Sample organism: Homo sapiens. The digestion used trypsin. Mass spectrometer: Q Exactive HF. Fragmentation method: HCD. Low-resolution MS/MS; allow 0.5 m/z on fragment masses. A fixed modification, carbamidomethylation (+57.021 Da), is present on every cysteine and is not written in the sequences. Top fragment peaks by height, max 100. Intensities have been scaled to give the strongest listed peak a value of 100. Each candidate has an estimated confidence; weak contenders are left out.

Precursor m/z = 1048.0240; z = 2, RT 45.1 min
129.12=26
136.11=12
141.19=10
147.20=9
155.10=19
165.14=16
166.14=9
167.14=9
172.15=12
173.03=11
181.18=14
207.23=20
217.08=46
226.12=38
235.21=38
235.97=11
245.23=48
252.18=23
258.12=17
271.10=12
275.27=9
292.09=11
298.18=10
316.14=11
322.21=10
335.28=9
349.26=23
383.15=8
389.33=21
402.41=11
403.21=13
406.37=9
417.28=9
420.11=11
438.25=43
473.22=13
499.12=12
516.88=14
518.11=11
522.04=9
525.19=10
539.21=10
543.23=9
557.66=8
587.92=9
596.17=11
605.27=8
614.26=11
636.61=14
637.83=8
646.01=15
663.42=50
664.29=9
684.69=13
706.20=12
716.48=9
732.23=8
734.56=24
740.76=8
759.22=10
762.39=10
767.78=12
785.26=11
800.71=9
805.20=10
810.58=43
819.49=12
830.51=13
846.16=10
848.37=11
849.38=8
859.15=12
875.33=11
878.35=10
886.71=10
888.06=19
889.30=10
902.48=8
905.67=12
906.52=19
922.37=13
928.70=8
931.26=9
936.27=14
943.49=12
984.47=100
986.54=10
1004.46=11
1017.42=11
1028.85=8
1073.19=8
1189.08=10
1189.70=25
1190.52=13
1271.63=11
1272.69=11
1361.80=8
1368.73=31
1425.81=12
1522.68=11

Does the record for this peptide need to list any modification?
No, there is none to report.

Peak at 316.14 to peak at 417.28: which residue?
The residue mass of threonine (T) is 101.05, which matches the gap of 101.14.

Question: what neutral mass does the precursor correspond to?
By the relation M = (m/z − 1.00728) × 2, M is 2094.033 Da.

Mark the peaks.
147.20: y1 +K | 275.27: y2 +Q | 438.25: y3 +Y | 663.42: y5 +PQ | 734.56: y6 +A | 245.23: b2 +MI | 316.14: b3 +A | 417.28: b4 +T | 819.49: b8 | 1361.80: b13 | 716.48: y6-H2O | 298.18: b3-H2O | 1272.69: b12-H2O | 217.08: a2 | 389.33: a4 | 906.52: y8 or b9 | 1189.70: y10 or b11 | 136.11: Imm-Y | 664.29: y5 M+1

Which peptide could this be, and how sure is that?
MIATPAPHSPWTAAPQYQK, 0.99

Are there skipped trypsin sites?
No.

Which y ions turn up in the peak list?
y1, y2, y3, y5 and y6.

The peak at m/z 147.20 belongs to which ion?
The identity of the m/z 147.20 peak is y1: the last residue (K), charge 1+.

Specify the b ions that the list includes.
b2, b3, b4, b8 and b13.